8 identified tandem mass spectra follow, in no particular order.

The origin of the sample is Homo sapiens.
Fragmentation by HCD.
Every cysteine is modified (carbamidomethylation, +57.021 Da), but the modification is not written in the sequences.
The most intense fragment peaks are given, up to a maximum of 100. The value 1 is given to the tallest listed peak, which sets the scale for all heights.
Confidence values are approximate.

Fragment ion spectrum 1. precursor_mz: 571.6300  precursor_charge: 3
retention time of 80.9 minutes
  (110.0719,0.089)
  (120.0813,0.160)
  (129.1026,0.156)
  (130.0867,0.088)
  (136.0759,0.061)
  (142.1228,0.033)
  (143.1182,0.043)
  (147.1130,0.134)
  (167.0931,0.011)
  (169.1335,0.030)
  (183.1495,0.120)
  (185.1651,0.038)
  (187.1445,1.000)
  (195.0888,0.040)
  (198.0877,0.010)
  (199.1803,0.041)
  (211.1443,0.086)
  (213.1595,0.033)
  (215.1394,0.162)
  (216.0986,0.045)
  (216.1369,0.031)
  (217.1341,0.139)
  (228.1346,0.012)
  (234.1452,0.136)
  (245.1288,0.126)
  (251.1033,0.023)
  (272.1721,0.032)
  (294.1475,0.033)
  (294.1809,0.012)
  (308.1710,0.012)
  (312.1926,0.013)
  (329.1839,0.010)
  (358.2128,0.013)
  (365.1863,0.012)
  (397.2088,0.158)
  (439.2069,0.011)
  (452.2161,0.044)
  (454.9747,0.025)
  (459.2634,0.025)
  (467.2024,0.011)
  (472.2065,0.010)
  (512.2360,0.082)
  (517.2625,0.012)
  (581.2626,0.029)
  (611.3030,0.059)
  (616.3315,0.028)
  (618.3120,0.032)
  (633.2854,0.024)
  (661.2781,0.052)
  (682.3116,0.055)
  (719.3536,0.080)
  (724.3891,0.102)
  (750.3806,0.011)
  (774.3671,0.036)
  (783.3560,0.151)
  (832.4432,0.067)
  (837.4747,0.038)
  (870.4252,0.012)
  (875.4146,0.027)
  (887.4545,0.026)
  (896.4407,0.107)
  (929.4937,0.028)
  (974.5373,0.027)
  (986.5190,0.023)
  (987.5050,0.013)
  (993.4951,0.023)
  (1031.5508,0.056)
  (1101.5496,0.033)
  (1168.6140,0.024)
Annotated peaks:
147.11	y1
234.15	y2
397.21	y3
512.24	y4
611.30	y5
724.39	y6
837.47	y7
974.54	y8
1031.55	y9
1168.61	y10
215.14	b2
329.18	b3
875.41	b8
129.10	y1-H2O
130.09	y1-NH3
216.14	y2-H2O
187.14	a2
167.09	internal HG-CO
185.17	internal LV-CO
195.09	internal HG
198.09	internal NT-H2O
213.16	internal LV
216.10	internal NT
228.13	internal LN
251.10	internal YS
308.17	internal GHI
467.20	internal NTNH
110.07	H immonium
136.08	Y immonium
Ranked matches:
#1 TLNTNHGHILVDYSK isolated at M+1 - 0.90

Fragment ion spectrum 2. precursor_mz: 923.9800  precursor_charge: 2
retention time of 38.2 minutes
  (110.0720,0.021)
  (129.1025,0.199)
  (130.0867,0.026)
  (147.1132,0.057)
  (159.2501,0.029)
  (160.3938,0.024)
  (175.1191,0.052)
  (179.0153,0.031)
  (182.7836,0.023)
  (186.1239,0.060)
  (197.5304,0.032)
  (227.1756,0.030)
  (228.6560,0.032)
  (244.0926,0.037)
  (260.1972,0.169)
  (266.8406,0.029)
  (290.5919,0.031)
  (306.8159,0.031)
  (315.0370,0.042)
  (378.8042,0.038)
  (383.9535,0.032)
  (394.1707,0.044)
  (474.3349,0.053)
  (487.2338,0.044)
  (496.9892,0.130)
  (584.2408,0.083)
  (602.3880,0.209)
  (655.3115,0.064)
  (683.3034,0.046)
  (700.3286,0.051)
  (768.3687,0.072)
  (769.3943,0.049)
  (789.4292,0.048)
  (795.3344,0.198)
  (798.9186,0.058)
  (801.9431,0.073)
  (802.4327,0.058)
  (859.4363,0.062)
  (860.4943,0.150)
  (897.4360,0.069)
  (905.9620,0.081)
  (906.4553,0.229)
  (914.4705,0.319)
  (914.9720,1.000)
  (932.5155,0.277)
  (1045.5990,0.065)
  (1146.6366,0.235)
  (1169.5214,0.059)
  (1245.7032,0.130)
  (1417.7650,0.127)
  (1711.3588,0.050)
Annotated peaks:
147.11	y1
260.20	y2
474.33	y4
602.39	y6
932.52	y9
1045.60	y10
1146.64	y11
1245.70	y12
1417.77	y14
801.94	y16²⁺
859.44	y17²⁺
244.09	b2
700.33	b7
914.47	b9
129.10	y1-H2O
130.09	y1-NH3
584.24	b6-NH3
683.30	b7-NH3
897.44	b9-NH3
914.97	p-NH3²⁺
186.12	internal GK
227.18	internal IL
Ranked matches:
#1 QDGKGDVTITNDGATILK isolated at M+1 - 0.90

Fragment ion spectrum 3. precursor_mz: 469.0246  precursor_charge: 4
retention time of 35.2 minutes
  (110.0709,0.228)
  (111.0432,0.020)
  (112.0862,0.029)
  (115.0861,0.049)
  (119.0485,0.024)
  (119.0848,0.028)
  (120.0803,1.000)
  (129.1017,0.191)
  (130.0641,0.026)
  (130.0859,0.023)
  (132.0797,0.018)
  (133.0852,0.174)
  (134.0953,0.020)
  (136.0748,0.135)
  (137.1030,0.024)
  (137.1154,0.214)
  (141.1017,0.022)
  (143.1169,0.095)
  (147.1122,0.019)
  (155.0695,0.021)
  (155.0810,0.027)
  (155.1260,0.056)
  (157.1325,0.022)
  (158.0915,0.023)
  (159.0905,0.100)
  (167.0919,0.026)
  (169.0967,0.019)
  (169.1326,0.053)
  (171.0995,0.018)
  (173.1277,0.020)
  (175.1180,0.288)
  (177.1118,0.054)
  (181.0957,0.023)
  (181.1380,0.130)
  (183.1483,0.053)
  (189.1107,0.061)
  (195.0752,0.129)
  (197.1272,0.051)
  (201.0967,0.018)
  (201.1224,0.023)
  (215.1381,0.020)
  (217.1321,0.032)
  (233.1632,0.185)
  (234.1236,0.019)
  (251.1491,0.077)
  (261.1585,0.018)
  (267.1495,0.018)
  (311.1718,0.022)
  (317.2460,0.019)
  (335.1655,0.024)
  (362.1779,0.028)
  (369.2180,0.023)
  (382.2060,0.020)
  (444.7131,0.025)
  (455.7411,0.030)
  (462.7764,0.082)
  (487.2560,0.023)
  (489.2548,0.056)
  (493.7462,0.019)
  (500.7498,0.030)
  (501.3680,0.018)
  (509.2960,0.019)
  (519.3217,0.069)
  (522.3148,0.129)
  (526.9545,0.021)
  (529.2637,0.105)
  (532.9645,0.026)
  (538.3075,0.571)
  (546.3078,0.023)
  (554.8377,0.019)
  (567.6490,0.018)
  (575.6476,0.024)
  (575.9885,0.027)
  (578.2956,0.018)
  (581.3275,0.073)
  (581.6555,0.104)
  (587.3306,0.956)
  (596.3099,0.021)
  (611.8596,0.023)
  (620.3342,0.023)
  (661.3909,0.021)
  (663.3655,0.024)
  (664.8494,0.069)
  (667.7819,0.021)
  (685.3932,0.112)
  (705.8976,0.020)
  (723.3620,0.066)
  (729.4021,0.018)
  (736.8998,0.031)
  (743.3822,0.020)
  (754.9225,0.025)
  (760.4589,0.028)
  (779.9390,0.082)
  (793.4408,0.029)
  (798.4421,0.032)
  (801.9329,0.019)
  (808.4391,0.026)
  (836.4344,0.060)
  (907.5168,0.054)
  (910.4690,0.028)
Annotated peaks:
175.12	y1
522.31	y4
462.78	y7²⁺
519.32	y8²⁺
554.84	y9²⁺
611.86	y10²⁺
685.39	y11²⁺
509.30	y12³⁺
538.31	y13³⁺
587.33	y14³⁺
261.16	b2
836.43	b7
793.44	b13²⁺
158.09	y1-NH3
661.39	y5-NH3
760.46	y6-NH3
907.52	y7-NH3
754.92	y12-NH3²⁺
798.44	y13-NH3²⁺
233.16	a2
808.44	a7
251.15	internal HI
489.25	internal RFNA
110.07	H immonium
112.09	R-NH3 immonium
120.08	F immonium
Ranked matches:
#1 IFSRFNALFVRPHIR - 0.99

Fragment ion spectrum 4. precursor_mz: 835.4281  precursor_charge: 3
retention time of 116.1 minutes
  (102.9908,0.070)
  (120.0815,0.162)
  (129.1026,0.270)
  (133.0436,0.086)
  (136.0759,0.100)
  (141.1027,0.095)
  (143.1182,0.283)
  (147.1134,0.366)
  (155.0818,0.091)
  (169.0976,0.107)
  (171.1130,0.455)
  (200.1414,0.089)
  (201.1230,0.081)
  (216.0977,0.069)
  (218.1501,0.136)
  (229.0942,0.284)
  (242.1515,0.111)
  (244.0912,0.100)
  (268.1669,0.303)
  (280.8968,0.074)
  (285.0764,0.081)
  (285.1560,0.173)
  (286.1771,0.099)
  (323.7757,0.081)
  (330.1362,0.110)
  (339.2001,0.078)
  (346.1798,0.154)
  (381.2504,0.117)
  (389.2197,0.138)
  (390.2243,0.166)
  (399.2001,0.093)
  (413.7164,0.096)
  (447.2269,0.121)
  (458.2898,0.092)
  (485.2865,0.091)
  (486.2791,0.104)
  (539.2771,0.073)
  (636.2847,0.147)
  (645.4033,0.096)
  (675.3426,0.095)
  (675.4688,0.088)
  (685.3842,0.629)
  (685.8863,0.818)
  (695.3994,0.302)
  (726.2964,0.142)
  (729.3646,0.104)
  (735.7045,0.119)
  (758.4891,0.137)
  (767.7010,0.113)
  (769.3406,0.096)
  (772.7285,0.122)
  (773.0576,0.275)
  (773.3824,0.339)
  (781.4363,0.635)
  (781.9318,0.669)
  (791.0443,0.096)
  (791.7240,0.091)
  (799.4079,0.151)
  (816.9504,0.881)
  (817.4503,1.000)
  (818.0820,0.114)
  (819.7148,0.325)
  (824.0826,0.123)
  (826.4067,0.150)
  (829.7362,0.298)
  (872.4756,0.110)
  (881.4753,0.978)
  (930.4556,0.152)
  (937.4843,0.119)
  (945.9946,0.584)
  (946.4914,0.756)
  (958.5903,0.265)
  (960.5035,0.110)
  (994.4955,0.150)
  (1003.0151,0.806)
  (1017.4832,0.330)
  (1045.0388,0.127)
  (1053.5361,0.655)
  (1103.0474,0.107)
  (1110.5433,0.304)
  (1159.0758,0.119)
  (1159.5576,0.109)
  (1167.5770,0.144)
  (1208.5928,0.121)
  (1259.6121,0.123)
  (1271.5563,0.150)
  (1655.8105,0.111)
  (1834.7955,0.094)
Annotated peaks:
147.11	y1
218.15	y2
645.40	y6
758.49	y7
958.59	y9
695.40	y14²⁺
781.44	y16²⁺
816.95	y17²⁺
881.48	y18²⁺
945.99	y19²⁺
1003.02	y20²⁺
1053.54	y21²⁺
1110.54	y22²⁺
1167.58	y23²⁺
171.11	b2
285.16	b3
399.20	b4
129.10	y1-H2O
200.14	y2-H2O
201.12	y2-NH3
872.48	y18-H2O²⁺
937.48	y19-NH3²⁺
994.50	y20-NH3²⁺
1045.04	y21-NH3²⁺
1159.08	y23-NH3²⁺
726.30	b7-NH3
143.12	a2
829.74	p-NH3³⁺
216.10	internal NT
229.09	internal NN
244.09	internal NE
781.93	y16²⁺ M+1
817.45	y17²⁺ M+1
946.49	y19²⁺ M+1
Ranked matches:
#1 VANNTNEEAGDGTTTATVLARSIAK - 0.99

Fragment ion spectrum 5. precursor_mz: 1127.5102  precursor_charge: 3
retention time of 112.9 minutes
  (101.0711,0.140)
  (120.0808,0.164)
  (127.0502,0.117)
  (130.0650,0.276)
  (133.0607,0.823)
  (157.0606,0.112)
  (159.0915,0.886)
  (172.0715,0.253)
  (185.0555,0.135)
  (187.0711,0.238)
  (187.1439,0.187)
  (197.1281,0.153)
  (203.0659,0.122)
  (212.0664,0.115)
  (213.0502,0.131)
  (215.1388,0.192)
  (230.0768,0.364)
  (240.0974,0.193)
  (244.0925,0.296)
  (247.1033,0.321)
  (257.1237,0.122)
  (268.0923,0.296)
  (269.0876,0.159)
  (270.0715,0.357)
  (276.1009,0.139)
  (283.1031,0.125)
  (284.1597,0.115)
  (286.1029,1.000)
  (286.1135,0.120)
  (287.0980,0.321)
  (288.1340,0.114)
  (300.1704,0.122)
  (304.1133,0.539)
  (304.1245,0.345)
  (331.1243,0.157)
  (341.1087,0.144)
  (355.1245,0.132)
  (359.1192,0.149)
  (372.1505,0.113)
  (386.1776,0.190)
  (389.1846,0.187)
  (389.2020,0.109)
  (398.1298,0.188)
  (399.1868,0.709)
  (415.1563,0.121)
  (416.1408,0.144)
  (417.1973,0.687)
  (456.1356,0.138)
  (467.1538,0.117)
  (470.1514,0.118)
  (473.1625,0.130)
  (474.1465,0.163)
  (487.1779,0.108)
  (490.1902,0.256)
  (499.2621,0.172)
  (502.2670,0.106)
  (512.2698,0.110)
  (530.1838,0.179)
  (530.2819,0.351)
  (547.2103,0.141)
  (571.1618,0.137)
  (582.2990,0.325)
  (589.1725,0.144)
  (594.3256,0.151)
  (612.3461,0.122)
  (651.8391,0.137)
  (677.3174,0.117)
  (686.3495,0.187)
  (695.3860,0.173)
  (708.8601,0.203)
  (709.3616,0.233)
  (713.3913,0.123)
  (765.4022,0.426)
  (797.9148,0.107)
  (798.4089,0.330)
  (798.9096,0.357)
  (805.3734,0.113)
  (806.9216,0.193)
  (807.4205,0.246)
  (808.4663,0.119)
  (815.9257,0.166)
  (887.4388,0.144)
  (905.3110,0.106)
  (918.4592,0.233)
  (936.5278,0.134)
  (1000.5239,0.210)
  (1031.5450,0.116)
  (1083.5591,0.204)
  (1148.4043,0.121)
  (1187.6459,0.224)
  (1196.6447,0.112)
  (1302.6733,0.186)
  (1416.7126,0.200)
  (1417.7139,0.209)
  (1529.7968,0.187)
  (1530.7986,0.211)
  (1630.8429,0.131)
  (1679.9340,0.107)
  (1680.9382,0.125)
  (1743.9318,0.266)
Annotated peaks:
133.06	y1
247.10	y2
304.12	y3
490.19	y5
547.21	y6
1148.40	y11
203.07	b2
304.11	b3
417.20	b4
530.28	b5
677.32	b6
805.37	b7
918.46	b8
1031.55	b9
1187.65	b10
594.33	b10²⁺
1302.67	b11
651.84	b11²⁺
1416.71	b12
708.86	b12²⁺
1529.80	b13
765.40	b13²⁺
1630.84	b14
815.93	b14²⁺
1743.93	b15
230.08	y2-NH3
286.11	y3-H2O
287.10	y3-NH3
415.16	y4-H2O
416.14	y4-NH3
473.16	y5-NH3
530.18	y6-NH3
185.06	b2-H2O
286.10	b3-H2O
399.19	b4-H2O
512.27	b5-H2O
806.92	b14-H2O²⁺
807.42	b14-NH3²⁺
1679.93	b15-CH4SO
389.20	a4
172.07	internal GN
187.07	internal GE
187.14	internal TL-CO
197.13	internal TL-H2O
215.14	internal TL
244.09	internal DQ
257.12	internal QQ
276.10	internal M(ox)Q
288.13	internal WT
300.17	internal LW
331.12	internal SDQ
359.12	internal QDD
372.15	internal DQQ
386.18	internal RDN
389.18	internal IM(ox)Q
474.15	internal QDDD
487.18	internal DQQD
499.26	internal LRDN
502.27	internal LIM(ox)Q
101.07	Q immonium
159.09	W immonium
709.36	b12²⁺ M+1
1417.71	b12 M+1
1530.80	b13 M+1
1680.94	b15-CH4SO M+1
Ranked matches:
#1 DSTLIM(ox)QLLRDNLTLWTSDQQDDDGGEGNN - 0.99

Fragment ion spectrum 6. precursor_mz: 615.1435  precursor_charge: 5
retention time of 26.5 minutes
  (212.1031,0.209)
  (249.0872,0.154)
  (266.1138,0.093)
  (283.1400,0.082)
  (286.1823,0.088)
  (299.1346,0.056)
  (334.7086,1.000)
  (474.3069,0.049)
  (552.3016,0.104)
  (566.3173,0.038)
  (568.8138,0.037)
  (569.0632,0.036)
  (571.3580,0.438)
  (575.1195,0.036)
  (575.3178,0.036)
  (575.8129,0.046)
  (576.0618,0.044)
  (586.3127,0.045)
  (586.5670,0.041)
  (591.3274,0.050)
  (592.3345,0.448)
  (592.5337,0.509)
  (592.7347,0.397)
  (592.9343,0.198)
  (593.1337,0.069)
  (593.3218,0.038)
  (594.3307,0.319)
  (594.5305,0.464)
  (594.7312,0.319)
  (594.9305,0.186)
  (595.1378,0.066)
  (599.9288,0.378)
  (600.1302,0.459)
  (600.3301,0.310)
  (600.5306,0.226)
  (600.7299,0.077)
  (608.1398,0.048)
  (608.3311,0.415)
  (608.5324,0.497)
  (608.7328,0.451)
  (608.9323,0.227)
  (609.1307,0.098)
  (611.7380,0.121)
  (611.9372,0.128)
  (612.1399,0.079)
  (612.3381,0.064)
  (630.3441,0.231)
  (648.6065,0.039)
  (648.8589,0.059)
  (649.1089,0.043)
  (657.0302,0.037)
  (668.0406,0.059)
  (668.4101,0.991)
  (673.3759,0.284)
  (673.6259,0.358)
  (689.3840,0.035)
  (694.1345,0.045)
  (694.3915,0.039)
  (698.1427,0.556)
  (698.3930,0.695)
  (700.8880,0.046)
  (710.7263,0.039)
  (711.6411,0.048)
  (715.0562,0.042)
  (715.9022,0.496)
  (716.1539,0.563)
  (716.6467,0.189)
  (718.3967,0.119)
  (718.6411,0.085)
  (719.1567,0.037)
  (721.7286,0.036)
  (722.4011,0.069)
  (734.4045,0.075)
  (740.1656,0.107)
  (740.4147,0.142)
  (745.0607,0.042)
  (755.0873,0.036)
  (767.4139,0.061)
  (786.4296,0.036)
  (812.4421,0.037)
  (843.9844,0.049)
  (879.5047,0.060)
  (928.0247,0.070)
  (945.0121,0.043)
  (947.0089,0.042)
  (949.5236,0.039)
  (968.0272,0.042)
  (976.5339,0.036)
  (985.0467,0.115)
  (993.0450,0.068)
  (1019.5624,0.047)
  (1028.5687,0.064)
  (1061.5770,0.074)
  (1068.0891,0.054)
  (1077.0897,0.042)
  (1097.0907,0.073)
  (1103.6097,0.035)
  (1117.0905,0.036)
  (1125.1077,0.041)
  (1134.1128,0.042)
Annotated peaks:
474.31	y4
571.36	y5
286.18	y5²⁺
668.41	y6
334.71	y6²⁺
552.30	y10²⁺
945.01	y16²⁺
630.34	y16³⁺
668.04	y17³⁺
710.73	y18³⁺
734.40	y19³⁺
812.44	y21³⁺
212.10	b2
283.14	b3
592.33	b11²⁺
985.05	b17²⁺
657.03	b17³⁺
689.38	b18³⁺
1134.11	b20²⁺
600.33	y11-NH3²⁺
993.05	y17-NH3²⁺
266.11	b3-NH3
976.53	b17-NH3²⁺
1125.11	b20-H2O²⁺
611.74	p-NH3⁵⁺
299.13	internal PNS
786.43	internal PQRQYL
611.94	p-NH3⁵⁺ M+1
612.14	p-NH3⁵⁺ M+2
612.34	p-NH3⁵⁺ M+3
Ranked matches:
#1 NPAVVRPHAQIPQRQYLPNSHPPTVVR - 0.99

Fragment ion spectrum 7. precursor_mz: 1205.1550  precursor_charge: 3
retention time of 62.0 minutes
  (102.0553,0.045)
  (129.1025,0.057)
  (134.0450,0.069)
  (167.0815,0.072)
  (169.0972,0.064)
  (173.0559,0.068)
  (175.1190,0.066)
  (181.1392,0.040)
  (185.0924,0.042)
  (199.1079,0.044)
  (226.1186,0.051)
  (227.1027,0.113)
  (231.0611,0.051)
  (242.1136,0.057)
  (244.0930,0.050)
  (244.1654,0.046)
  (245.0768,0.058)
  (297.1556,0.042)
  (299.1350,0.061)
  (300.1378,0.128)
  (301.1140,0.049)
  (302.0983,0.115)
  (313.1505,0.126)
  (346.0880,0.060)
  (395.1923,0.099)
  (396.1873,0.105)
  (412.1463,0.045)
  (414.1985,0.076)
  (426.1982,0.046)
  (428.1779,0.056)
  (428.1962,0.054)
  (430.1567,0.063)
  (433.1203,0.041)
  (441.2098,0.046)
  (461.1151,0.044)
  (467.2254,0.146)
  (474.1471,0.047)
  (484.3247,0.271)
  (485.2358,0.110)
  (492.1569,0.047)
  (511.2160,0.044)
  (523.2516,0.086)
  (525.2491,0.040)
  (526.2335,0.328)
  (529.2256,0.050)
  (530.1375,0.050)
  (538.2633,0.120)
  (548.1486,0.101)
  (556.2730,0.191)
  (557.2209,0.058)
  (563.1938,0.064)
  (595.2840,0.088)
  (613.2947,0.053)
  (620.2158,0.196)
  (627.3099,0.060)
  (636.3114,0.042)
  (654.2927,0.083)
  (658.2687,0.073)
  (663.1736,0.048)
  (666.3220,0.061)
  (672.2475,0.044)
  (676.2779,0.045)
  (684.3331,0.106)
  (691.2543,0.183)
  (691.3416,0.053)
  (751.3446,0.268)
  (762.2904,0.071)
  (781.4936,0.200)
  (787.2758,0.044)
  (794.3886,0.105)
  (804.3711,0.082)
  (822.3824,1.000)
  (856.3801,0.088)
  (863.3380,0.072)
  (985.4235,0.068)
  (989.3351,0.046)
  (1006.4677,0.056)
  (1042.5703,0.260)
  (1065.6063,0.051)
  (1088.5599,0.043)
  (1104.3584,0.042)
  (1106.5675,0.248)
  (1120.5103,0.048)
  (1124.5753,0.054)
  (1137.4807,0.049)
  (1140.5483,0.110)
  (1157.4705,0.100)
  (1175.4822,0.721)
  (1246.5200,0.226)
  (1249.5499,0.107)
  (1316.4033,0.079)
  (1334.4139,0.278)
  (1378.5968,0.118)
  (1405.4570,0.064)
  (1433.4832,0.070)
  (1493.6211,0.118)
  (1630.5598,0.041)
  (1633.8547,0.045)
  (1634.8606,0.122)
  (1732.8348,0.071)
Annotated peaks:
134.05	y1
492.16	y5
563.19	y6
620.22	y7
691.25	y8
762.29	y9
863.34	y10
1175.48	y14
1246.52	y15
300.14	b3
526.23	b5
751.34	b8
822.38	b9
1006.47	b11
1120.51	b12
1249.55	b13
1378.60	b14
1493.62	b15
173.06	y2-H2O
302.10	y3-H2O
474.15	y5-H2O
1157.47	y14-H2O
804.37	b9-H2O
794.39	a9
167.08	internal PS-H2O
169.10	internal PA
185.09	internal PS
199.11	internal PE-CO
226.12	internal PGA
227.10	internal PE
231.06	internal DD
242.11	internal PSG
244.09	internal NE
245.08	internal ED
297.16	internal PGAA
299.14	internal PSN
301.11	internal GAGD
313.15	internal APSG
346.09	internal DDD
395.19	internal PAPE
414.20	internal PSGAT
428.18	internal PSNE
433.12	internal DDSD
461.12	internal DDDD
485.24	internal PSGATA
523.25	internal PEPGAA
557.22	internal PSNEE
672.25	internal PSNEED
102.06	E immonium
Ranked matches:
#1 MPAPEPGAAPSNEEDDSDDDDVLAPSGATAAGAGDEGD - 0.90

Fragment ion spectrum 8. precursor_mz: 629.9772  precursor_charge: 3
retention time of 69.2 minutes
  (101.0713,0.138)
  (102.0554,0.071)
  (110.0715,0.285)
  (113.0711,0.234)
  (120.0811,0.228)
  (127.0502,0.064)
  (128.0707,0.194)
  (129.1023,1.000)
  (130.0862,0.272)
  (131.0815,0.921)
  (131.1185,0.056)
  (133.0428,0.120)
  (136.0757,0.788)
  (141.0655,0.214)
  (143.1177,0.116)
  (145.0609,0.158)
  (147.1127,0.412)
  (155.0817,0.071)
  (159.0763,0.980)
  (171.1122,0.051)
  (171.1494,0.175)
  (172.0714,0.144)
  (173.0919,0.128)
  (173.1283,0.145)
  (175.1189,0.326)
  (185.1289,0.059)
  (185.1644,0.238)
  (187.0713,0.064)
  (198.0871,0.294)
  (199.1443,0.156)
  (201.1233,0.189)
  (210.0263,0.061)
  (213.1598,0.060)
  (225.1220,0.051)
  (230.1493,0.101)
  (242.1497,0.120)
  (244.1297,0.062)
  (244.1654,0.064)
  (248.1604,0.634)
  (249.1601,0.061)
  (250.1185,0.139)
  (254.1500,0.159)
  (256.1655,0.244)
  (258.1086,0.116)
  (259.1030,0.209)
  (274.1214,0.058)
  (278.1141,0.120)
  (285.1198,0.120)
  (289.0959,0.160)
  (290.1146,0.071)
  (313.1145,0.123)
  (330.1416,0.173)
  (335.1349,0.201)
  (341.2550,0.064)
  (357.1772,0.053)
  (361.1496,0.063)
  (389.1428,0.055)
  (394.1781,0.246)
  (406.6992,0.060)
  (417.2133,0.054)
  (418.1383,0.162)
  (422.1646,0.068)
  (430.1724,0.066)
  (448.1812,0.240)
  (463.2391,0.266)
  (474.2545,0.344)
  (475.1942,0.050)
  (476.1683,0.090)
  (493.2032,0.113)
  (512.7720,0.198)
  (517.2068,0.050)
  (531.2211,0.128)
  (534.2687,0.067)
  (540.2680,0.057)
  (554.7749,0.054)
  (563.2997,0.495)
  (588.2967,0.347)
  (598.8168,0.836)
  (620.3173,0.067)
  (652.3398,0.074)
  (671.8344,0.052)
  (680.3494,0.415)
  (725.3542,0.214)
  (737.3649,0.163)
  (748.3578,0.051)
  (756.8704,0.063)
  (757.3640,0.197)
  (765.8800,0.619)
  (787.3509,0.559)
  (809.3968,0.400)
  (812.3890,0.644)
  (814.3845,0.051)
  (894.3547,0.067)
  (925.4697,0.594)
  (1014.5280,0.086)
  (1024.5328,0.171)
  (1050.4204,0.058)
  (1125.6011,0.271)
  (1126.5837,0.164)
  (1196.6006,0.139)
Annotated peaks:
147.11	y1
248.16	y2
474.25	y4
588.30	y5
725.35	y6
812.39	y7
406.70	y7²⁺
925.47	y8
463.24	y8²⁺
1024.53	y9
512.77	y9²⁺
1125.60	y10
563.30	y10²⁺
598.82	y11²⁺
680.35	y12²⁺
737.36	y13²⁺
765.88	y14²⁺
809.40	y15²⁺
129.10	y1-H2O
130.09	y1-NH3
230.15	y2-H2O
671.83	y12-NH3²⁺
756.87	y14-H2O²⁺
757.36	y14-NH3²⁺
127.05	internal SG-H2O
131.08	internal AS-CO
141.07	internal AS-H2O
145.06	internal SG
155.08	internal AT-H2O
159.08	internal AS
172.07	internal GN
173.09	internal AT
173.13	internal TV-CO
185.16	internal VI-CO
201.12	internal TV
213.16	internal VI
250.12	internal NY-CO
259.10	internal SGN
278.11	internal NY
330.14	internal ASGN
335.13	internal GNY
422.16	internal SGNY
102.06	E immonium
110.07	H immonium
136.08	Y immonium
Ranked matches:
#1 (carb)-RASGNYATVISHNPETK - 0.90